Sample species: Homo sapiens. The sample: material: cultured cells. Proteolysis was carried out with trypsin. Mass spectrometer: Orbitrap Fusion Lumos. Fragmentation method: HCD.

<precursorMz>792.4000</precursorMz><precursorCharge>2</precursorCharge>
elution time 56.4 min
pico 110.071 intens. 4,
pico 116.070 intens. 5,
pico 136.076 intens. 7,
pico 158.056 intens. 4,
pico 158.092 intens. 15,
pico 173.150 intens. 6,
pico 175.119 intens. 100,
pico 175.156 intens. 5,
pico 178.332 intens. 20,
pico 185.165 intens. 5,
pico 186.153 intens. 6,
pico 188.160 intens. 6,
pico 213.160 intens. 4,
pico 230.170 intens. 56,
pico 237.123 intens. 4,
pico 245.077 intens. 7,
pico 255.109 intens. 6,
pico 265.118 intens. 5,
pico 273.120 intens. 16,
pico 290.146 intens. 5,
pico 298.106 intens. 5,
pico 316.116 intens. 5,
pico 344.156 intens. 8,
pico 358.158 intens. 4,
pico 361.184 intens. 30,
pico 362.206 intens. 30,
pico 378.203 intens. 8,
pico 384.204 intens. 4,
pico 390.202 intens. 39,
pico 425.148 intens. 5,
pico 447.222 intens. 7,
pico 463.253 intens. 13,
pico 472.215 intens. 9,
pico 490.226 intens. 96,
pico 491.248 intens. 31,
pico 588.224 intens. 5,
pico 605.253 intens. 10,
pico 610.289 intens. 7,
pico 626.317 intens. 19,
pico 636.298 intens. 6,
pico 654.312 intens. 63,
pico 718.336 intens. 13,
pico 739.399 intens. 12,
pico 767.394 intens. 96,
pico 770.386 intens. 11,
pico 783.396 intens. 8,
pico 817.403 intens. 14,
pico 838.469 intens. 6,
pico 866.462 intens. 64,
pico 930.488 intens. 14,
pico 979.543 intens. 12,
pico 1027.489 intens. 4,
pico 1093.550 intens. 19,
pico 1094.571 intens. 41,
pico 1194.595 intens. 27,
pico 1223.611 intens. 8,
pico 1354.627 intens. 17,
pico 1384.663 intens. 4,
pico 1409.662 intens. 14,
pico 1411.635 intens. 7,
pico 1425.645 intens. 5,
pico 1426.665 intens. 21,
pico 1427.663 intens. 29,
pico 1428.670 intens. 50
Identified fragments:
175.119,y1 +R
290.146,y2 +D
361.184,y3 +A
490.226,y4 +E
605.253,y5 +D
718.336,y6 +L
817.403,y7 +V
930.488,y8 +L
1093.550,y9 +Y
1194.595,y10 +T
390.202,b1 +(+229.16)-C(+57.02)
491.248,b2 +T
654.312,b3 +Y
767.394,b4 +L
866.462,b5 +V
979.543,b6 +L
1094.571,b7 +D
1223.611,b8 +E
158.092,y1-NH3
273.120,y2-NH3
344.156,y3-NH3
472.215,y4-H2O
588.224,y5-NH3
636.298,b3-H2O
362.206,a1
463.253,a2
626.317,a3
739.399,a4
838.469,a5
783.396,prec-H2O^2
185.165,internal-LV-CO
213.160,internal-LV
237.123,internal-TY-CO
245.077,internal-DE
265.118,internal-TY
298.106,internal-DEA-H2O
316.116,internal-DEA
358.158,internal-LDE
378.203,internal-TYL
136.076,Y immonium
230.170,whole tag
Top candidate: (+229.16)-C(+57.02)TYLVLDEADR
How sure: 99%
Modifications: a TMT 6/10/11-plex tag on the N-terminus and carbamidomethylation on C1 | Error: -0.6 ppm | Explained intensity: 79% | Cleavages seen: 10 of 10 | Protein match: Probable ATP-dependent RNA helicase DDX17 (DDX17, Q92841) | Protein positions: 319-329 | Organism: Homo sapiens | Measured neutral mass: 1582.785 Da